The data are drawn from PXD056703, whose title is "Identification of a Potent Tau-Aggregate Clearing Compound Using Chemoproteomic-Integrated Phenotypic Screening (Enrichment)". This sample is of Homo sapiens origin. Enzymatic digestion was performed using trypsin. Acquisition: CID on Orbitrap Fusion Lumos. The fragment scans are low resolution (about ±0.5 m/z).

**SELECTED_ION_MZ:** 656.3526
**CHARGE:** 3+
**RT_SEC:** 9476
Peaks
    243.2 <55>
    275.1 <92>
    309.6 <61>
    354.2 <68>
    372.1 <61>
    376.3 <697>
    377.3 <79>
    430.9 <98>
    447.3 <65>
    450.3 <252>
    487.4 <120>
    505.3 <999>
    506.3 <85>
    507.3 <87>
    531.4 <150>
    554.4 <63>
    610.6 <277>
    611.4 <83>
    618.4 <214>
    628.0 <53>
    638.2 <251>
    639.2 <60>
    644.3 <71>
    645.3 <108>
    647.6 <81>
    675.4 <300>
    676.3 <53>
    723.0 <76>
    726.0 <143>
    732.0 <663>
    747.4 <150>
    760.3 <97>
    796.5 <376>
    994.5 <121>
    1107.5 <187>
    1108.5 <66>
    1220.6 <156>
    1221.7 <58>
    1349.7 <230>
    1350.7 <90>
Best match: LSDESLDSFLIELEK[TMT6plex]
Certainty: 99%
Mods: a TMT 6/10/11-plex tag on K15
Chemical formula: C85[13C]4H144N17[15N]O31
Calculated monoisotopic mass: 1966.0349 Da
Precursor mass error: +0.5 ppm
Explained intensity: 77%
Backbone bonds with an ion: 8 of 14
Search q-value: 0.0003
Neutral mass: 1966.036 Da
Identified fragments: 376.3 [y1] | 505.3 [y2] | 618.4 [y3] | 309.6 [y3(2+)] | 747.4 [y4] | 430.9 [y5(2+)] | 645.3 [b6] | 760.3 [b7] | 994.5 [b9] | 1107.5 [b10] | 554.4 [b10(2+)] | 1220.6 [b11] | 610.6 [b11(2+)] | 1349.7 [b12] | 675.4 [b12(2+)] | 732.0 [b13(2+)] | 796.5 [b14(2+)] | 723.0 [b13-H2O(2+)] | 487.4 [y2-H2O or y6(2+)] | 377.3 [y1 13C] | 506.3 [y2 13C] | 1108.5 [b10 13C] | 1221.7 [b11 13C] | 1350.7 [b12 13C]